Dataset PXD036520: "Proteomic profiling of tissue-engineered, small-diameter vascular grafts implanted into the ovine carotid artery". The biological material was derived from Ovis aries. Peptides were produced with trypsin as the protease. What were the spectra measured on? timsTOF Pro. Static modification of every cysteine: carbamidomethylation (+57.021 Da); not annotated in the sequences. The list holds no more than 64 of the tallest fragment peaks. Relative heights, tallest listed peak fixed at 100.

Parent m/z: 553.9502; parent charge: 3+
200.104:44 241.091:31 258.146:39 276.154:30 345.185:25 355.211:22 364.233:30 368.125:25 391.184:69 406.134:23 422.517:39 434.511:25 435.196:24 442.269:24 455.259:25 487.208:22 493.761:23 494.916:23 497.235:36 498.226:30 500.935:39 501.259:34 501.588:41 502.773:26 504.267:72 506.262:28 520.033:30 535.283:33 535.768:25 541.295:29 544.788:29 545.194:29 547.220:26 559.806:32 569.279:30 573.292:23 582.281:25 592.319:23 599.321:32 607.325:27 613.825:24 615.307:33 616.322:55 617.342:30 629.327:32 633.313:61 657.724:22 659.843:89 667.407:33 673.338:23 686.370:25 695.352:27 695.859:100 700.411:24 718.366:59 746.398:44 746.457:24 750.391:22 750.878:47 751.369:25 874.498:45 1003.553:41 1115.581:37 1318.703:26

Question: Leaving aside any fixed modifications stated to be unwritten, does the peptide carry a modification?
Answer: No, there is none to report.

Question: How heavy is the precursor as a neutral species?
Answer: Neutral mass: 1658.829 Da; formula: (m/z − 1.00728) × 3.

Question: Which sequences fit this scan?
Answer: AAQASDLEKIELDEK (prob. 99%)

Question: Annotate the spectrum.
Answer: 258.146 (y2-18), 276.154 (y2), 391.184 (y3), 487.208 (int(ELDE)), 493.761 (y8-17(2+)), 504.267 (y4), 607.325 (y10-18(2+)), 615.307 (y5-18), 616.322 (y10(2+)), 633.313 (y5), 659.843 (y11(2+)), 695.352 (y12(2+)), 746.398 (y6), 750.391 (y13-18(2+)), 750.878 (y13-17(2+)), 874.498 (y7)

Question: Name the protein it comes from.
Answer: Transaldolase 1 (TALDO1, A0AC11BKY5), residues 284 to 298 (not unique: other genes encoding it, 2).

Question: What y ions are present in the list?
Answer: y2, y3, y4, y5, y6, y7, y10, y11 and y12.

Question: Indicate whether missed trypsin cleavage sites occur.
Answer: The enzyme failed to cut after K9, giving a count of 1.